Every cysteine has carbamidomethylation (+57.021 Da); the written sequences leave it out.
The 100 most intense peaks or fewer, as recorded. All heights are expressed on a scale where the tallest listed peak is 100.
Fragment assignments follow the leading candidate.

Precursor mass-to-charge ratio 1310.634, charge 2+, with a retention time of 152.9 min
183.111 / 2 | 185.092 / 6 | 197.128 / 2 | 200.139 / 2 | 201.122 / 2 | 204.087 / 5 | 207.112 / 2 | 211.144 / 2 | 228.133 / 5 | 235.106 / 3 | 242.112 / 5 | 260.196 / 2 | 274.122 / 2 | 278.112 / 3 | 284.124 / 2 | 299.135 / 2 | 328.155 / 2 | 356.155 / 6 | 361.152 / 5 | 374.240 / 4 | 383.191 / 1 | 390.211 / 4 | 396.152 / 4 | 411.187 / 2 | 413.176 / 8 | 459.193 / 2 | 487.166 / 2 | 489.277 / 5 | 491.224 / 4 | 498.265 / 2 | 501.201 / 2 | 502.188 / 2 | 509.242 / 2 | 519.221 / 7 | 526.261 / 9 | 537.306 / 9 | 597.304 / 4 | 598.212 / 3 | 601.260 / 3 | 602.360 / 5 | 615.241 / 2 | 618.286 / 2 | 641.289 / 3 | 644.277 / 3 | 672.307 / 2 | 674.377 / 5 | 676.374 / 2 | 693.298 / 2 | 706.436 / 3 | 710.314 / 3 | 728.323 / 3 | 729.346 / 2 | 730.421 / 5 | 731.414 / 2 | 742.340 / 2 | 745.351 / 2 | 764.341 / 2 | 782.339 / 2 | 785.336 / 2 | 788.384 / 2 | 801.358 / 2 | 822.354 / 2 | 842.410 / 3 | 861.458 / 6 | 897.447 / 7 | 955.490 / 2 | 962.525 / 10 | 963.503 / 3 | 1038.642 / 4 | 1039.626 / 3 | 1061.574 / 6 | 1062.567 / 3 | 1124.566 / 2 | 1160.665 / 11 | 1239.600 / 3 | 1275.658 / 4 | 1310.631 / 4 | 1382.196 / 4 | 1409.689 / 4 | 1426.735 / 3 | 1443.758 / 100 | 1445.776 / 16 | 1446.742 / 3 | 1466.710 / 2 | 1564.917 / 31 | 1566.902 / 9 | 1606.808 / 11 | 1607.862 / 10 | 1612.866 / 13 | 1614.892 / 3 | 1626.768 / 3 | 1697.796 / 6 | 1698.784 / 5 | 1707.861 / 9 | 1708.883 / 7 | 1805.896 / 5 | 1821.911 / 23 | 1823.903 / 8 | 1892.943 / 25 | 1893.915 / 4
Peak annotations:
390.21	y3
489.28	y4
602.36	y5
730.42	y6
861.46	y7
962.53	y8
1061.57	y9
1160.67	y10
1275.66	y11
1443.76	y13
1606.81	y14
1707.86	y15
1821.91	y16
1892.94	y17
501.20	b6
615.24	b7
728.32	b8
1426.74	y13-NH3
598.21	b7-NH3
710.31	b8-H2O
782.34	b9-NH3
1310.63	p++
183.11	internal VT-H2O
185.09	internal PS
200.14	internal NL-CO
201.12	internal VT
228.13	internal NL
242.11	internal PSG
284.12	internal PAD
299.14	internal PSGG
361.15	internal TMQ
383.19	internal PADV
413.18	internal PSGGN
526.26	internal PSGGNL
Top candidate: SDPSGGNLANTYPADVVTMQIVQSR
Probability: 99%
Also possible: none close
PTMs: none; Elemental formula: C110H178N32O40S; Matched intensity: 52%; Bonds covered: 16 of 24; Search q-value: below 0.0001; Source protein: Eukaryotic translation initiation factor 3 subunit G (A0A5K4F5N0); Position in protein: 74-98; Species: Schistosoma mansoni; Order not shown by the fragments: S1-G6, P13-A14, Q23-R25

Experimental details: Sample origin: Schistosoma mansoni. Sample conditions: material: male head; time: adult, 45 days after mouse infection; sex: male. Digest: trypsin.